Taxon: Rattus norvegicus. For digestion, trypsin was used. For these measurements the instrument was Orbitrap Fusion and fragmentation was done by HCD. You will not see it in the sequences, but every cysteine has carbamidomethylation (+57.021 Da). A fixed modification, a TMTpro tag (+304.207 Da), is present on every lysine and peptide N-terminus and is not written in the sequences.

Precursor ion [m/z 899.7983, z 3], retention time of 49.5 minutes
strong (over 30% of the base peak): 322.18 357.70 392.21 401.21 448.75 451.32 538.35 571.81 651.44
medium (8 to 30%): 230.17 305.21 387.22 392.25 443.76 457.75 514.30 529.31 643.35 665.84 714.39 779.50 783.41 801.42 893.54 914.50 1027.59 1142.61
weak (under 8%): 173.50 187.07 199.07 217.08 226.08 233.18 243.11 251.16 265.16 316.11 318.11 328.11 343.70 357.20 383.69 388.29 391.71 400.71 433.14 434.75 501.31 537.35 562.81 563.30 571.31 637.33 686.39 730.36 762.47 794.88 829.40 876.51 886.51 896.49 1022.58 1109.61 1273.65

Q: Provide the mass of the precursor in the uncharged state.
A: It comes to 2696.373 Da, via (m/z − 1.00728) × 3.

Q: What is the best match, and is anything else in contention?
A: SHNASIIDMGEESENQLSK
Conf.: very likely
Runners-up: none in contention

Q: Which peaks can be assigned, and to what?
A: int GE at 187.07 | int ES-H2O at 199.07 | int ES at 217.08 | int NQ at 243.11 | b2++ at 265.16 | whole tag at 305.21 | int GEE at 316.11 | int MGE at 318.11 | b3++ at 322.18 | b4++ at 357.70 | b5-H2O++ at 392.21 | b1 at 392.25 | b5++ at 401.21 | int DMGE at 433.14 | b6-H2O++ at 448.75 | y1 at 451.32 | b6++ at 457.75 | a2 at 501.31 | b7++ at 514.30 | b2 at 529.31 | y2 at 538.35 | b8-H2O++ at 562.81 | b8-NH3++ at 563.30 | b8++ at 571.81 | b9++ at 637.33 | b3 at 643.35 | y3 at 651.44 | b10++ at 665.84 | a4 at 686.39 | b4 at 714.39 | b11++ at 730.36 | y4-NH3 at 762.47 | y4 at 779.50 | b5-H2O at 783.41 | b12++ at 794.88 | b5 at 801.42 | b13-H2O++ at 829.40 | y5-NH3 at 876.51 | a6 at 886.51 | y5 at 893.54 | b6-H2O at 896.49 | b6 at 914.50 | y6 at 1022.58 | b7 at 1027.59 | y7 at 1109.61 | b8 at 1142.61 | b9 at 1273.65

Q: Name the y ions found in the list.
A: y1, y2, y3, y4, y5, y6 and y7.

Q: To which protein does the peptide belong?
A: Calcium-dependent secretion activator 1 (Cadps, Q62717), residues 371 to 389.

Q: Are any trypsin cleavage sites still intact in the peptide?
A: Count: 0.